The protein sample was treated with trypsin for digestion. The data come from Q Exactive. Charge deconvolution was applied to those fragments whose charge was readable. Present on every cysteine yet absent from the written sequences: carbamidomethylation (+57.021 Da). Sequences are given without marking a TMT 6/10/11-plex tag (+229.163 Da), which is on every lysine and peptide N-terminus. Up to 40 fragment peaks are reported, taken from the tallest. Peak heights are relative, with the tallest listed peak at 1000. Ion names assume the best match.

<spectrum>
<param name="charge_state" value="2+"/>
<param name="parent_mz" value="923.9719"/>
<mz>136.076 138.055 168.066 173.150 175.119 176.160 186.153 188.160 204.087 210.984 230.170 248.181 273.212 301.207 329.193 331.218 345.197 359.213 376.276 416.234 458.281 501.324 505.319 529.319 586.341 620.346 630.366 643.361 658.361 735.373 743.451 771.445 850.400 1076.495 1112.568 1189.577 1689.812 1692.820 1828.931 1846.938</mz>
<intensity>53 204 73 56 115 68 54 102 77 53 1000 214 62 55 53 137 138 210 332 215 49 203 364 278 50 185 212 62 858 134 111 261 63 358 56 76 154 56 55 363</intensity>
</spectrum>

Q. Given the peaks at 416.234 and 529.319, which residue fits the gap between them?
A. Measured gap 113.085 versus residue mass 113.084: a match to leucine or isoleucine (L/I).

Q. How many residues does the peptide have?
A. Residue count: 12.

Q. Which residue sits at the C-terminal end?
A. Lysine (K)

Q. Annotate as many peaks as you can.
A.
376.276 y1
505.319 y2
620.346 y3
735.373 y4
850.400 y5
1076.495 y7
1189.577 y8
359.213 b1
416.234 b2
529.319 b3
658.361 b4
771.445 b5
1112.568 b8
331.218 a1
501.324 a3
630.366 a4
743.451 a5
1846.938 parent
230.170 cleaved tag

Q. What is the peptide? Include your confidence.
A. {"EGLELPEDDDEK": "99%"}

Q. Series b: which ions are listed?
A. b1, b2, b3, b4, b5 and b8.